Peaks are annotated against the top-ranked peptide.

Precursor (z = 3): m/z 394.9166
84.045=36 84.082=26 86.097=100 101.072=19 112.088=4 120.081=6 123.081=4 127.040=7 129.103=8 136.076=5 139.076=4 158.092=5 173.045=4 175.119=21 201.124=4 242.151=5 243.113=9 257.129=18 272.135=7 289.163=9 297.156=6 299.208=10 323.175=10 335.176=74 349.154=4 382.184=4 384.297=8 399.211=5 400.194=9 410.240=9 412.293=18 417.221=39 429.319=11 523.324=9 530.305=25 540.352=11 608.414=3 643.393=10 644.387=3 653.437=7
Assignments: y1 = 175.12; y2 = 289.16; y3 = 417.22; y4 = 530.31; y5 = 643.39; b3 = 299.21; b4 = 412.29; b5 = 540.35; b6 = 653.44; y1-NH3 = 158.09; y2-NH3 = 272.14; y3-H2O = 399.21; y3-NH3 = 400.19; b5-NH3 = 523.32; a4 = 384.30; internal IQ = 242.15; imm(Q-NH3) = 84.05; imm(K-NH3) = 84.08; imm(L/I) = 86.10; imm(Q) = 101.07; imm(R-NH3) = 112.09
First choice: KGLIQLLQNR
Confidence: confident, 99%
Mods: none
Chemical formula: C52H95N17O14
Calculated mass: 1181.7244 Da
Intensity explained: 66%
Cleavages seen: 7 of 9
From protein: ADP/GDP-polyphosphate phosphotransferase (NITMOv2_3951, A0A0K2GHC4)
Organism: Nitrospira moscoviensis
Stretches of unproven order: K1-L3

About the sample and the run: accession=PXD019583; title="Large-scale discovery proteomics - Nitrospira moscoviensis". Organism: Nitrospira moscoviensis. Experimental condition: strain: M-1; genome: NZ_CP011801.1; material: cells; medium: NOB mineral salts medium with nitrite; setting: membrane bioreactor, steady state; extract: membrane protein fraction (DDM solubilised). Digest: trypsin. These spectra were measured on Q Exactive.